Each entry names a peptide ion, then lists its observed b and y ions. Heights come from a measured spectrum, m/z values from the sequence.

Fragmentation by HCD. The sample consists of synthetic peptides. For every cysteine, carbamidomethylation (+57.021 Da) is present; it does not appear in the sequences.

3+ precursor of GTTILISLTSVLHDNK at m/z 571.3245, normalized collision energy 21
  131.081 6 y2(2+)
  147.113 2 y1
  159.076 11 b2
  260.124 3 b3
  261.156 9 y2
  363.201 1 y6(2+)
  373.208 9 b4
  376.183 2 y3
  457.241 5 y8(2+)
  486.292 9 b5
  513.242 2 y4
  513.783 7 y9(2+)
  557.299 27 y10(2+)
  599.376 1 b6
  613.841 49 y11(2+)
  626.326 3 y5
  670.383 100 y12(2+)
  725.394 2 y6
  726.925 31 y13(2+)
  777.448 41 y14(2+)
  812.426 3 y7
  913.474 3 y8
  1113.590 3 y10

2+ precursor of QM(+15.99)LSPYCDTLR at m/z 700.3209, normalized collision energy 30
  175.119 7 y1
  276.101 12 b2
  288.203 2 y2
  389.185 3 b3
  389.251 12 y3
  414.189 1 y6(2+)
  462.716 20 y7(2+)
  476.217 2 b4
  504.278 4 y4
  506.232 6 y8(2+)
  664.308 13 y5
  827.372 10 y6
  924.424 100 y7
  1011.456 38 y8
  1124.541 33 y9
  1271.576 1 y10

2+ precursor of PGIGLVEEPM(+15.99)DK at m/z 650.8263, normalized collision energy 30
  147.113 32 y1
  155.081 100 b2
  262.140 7 y2
  268.166 52 b3
  325.187 48 b4
  438.271 54 b5
  506.228 82 y4
  537.340 29 b6
  573.789 6 y10(2+)
  602.300 4 y11(2+)
  635.271 23 y5
  666.382 13 b7
  764.313 55 y6
  795.425 21 b8
  863.382 60 y7
  976.466 19 y8
  1033.487 62 y9
  1146.571 13 y10
  1203.593 17 y11

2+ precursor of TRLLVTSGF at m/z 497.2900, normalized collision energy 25
  166.086 100 y1
  223.108 68 y2
  258.156 4 b2
  310.140 27 y3
  342.724 3 b6(2+)
  371.240 3 b3
  411.187 21 y4
  414.751 3 b8(2+)
  484.324 20 b4
  510.256 8 y5
  583.393 65 b5
  684.440 51 b6
  771.472 68 b7
  828.494 96 b8

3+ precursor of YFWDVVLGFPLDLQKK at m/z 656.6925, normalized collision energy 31
  147.113 13 y1
  275.208 3 y2
  311.139 25 b2
  403.266 4 y3
  421.261 44 y7(2+)
  494.795 4 y8(2+)
  516.350 12 y4
  523.306 6 y9(2+)
  579.848 15 y10(2+)
  612.245 6 b4
  629.382 8 y11(2+)
  631.377 15 y5
  678.916 9 y12(2+)
  711.314 4 b5
  736.430 8 y13(2+)
  744.461 11 y6
  810.382 8 b6
  829.469 24 y14(2+)
  841.514 100 y7
  903.003 4 y15(2+)
  988.583 15 y8
  1045.604 69 y9
  1158.688 39 y10
  1257.757 16 y11

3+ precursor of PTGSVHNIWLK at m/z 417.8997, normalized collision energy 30
  147.113 56 y1
  199.108 15 b2
  256.129 4 b3
  260.197 25 y2
  290.148 26 b6(2+)
  343.161 8 b4
  347.169 35 b7(2+)
  403.711 27 b8(2+)
  405.735 26 y6(2+)
  442.230 12 b5
  446.276 20 y3
  455.269 9 y7(2+)
  496.751 15 b9(2+)
  498.785 11 y8(2+)
  527.296 52 y9(2+)
  553.293 3 b10(2+)
  559.360 9 y4
  577.819 100 y10(2+)
  579.289 4 b6
  673.403 31 y5
  693.331 6 b7
  806.416 15 b8
  810.462 24 y6
  992.495 5 b9

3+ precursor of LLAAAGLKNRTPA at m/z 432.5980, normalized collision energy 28
  187.108 5 y2
  227.175 9 b2
  288.155 1 y3
  298.213 1 b3
  343.701 1 y6(2+)
  369.250 1 b4
  400.243 1 y7(2+)
  428.754 5 y8(2+)
  444.257 1 y4
  464.272 12 y9(2+)
  497.308 1 b6
  499.791 15 y10(2+)
  535.309 100 y11(2+)
  555.343 1 b11(2+)
  558.299 5 y5
  591.851 31 y12(2+)
  686.394 5 y6
  799.478 1 y7
  856.500 3 y8
  927.537 1 y9
  998.574 1 y10
  1069.611 1 y11

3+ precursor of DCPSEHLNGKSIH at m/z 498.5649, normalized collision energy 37
  156.077 100 y1
  269.161 8 y2
  276.065 13 b2
  356.193 8 y3
  384.722 1 y7(2+)
  453.251 11 y8(2+)
  484.288 2 y4
  517.773 2 y9(2+)
  541.309 7 y5
  561.289 10 y10(2+)
  609.815 13 y11(2+)
  655.352 10 y6
  768.436 9 y7
  905.495 3 y8
  1121.570 1 y10

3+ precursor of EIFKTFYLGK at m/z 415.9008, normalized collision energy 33
  147.113 28 y1
  159.113 3 y3(2+)
  204.134 100 y2
  240.644 2 y4(2+)
  243.134 2 b2
  314.179 1 y5(2+)
  317.218 64 y3
  428.750 8 y7(2+)
  480.282 45 y4
  502.284 7 y8(2+)
  619.345 1 b5
  627.350 16 y5
  728.398 43 y6
  856.493 6 y7

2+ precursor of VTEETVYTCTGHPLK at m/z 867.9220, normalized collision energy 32
  147.113 9 y1
  201.123 20 b2
  260.197 2 y2
  330.166 8 b3
  357.250 40 y3
  459.209 15 b4
  494.309 4 y4
  538.763 4 y9(2+)
  551.330 8 y5
  560.256 15 b5
  588.298 2 y10(2+)
  638.821 3 y11(2+)
  652.378 8 y6
  659.325 5 b6
  703.343 4 y12(2+)
  767.864 5 y13(2+)
  812.408 21 y7
  818.388 7 y14(2+)
  913.456 50 y8
  1076.519 100 y9
  1175.588 30 y10
  1276.635 29 y11
  1378.594 4 b12
  1405.678 11 y12
  1534.721 9 y13

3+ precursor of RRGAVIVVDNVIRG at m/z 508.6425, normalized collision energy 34
  157.108 6 b2(2+)
  185.619 6 b3(2+)
  221.138 6 b4(2+)
  232.140 13 y2
  270.672 32 b5(2+)
  327.214 73 b6(2+)
  345.224 14 y3
  376.748 77 b7(2+)
  426.282 30 b8(2+)
  444.293 15 y4
  483.796 91 b9(2+)
  540.336 18 b5
  540.817 71 b10(2+)
  558.336 100 y5
  590.352 26 b11(2+)
  646.893 6 b12(2+)
  653.421 24 b6
  673.363 100 y6
  752.489 12 b7
  772.431 93 y7
  871.500 44 y8
  984.584 7 y9
  1211.711 4 y12

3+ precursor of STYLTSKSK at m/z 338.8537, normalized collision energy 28
  147.113 33 y1
  189.087 14 b2
  234.145 16 y2
  275.663 4 y5(2+)
  332.205 7 y6(2+)
  362.240 11 y3
  413.737 8 y7(2+)
  449.272 27 y4
  550.320 100 y5
  663.404 55 y6
  826.467 5 y7

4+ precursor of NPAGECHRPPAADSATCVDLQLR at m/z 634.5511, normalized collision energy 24
  175.119 5 y1
  212.103 4 b2
  265.176 2 y4(2+)
  283.140 1 b3
  288.203 9 y2
  322.690 2 y5(2+)
  372.224 7 y6(2+)
  416.262 17 y3
  452.239 11 y7(2+)
  458.539 1 b13(3+)
  461.701 1 b8(2+)
  487.549 6 b14(3+)
  502.763 9 y8(2+)
  511.228 3 b15(3+)
  529.346 28 y4
  544.911 12 b16(3+)
  594.272 1 b11(2+)
  598.255 1 b17(3+)
  629.791 6 b12(2+)
  631.277 1 b18(3+)
  644.373 100 y5
  669.620 3 b19(3+)
  687.304 7 b13(2+)
  730.820 18 b14(2+)
  743.441 42 y6
  766.339 53 b15(2+)
  807.718 2 y22(3+)
  816.863 39 b16(2+)
  896.878 38 b17(2+)
  903.472 20 y7
  922.395 2 b8
  946.412 3 b18(2+)
  1003.926 14 b19(2+)
  1004.519 5 y8
  1060.468 1 b20(2+)